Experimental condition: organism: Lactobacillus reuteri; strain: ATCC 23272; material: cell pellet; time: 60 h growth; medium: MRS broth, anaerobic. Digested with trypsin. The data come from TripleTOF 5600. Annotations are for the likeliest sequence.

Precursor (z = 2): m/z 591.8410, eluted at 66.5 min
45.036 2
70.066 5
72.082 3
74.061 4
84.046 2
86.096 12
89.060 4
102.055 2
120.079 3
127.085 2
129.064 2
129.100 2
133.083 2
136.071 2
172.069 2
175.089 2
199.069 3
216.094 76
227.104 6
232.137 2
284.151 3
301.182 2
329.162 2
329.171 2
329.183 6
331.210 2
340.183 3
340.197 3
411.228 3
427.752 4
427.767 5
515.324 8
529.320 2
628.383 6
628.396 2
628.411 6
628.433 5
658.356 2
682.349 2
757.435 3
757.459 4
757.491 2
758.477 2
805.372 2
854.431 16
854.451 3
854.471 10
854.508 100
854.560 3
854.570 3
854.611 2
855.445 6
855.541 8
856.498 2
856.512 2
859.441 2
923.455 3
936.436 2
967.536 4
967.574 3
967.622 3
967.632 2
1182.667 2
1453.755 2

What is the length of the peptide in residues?
11 residues long.

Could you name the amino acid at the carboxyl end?
R (arginine).

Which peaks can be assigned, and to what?
232.137 y2, 331.210 y3, 515.324 y5, 628.411 y6, 757.459 y7, 854.508 y8, 427.752 y8(2+), 967.574 y9, 216.094 b2, 329.183 b3, 199.069 b2-NH3, 74.061 a1, 301.182 a3, 1182.667 p, 227.104 internal PE, 340.183 internal IPE, 70.066 P immonium, 72.082 V immonium, 84.046 E-H2O immonium, 86.096 L/I immonium, 102.055 E immonium

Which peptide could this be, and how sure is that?
TNIPEIALVGR (prob. 0.99)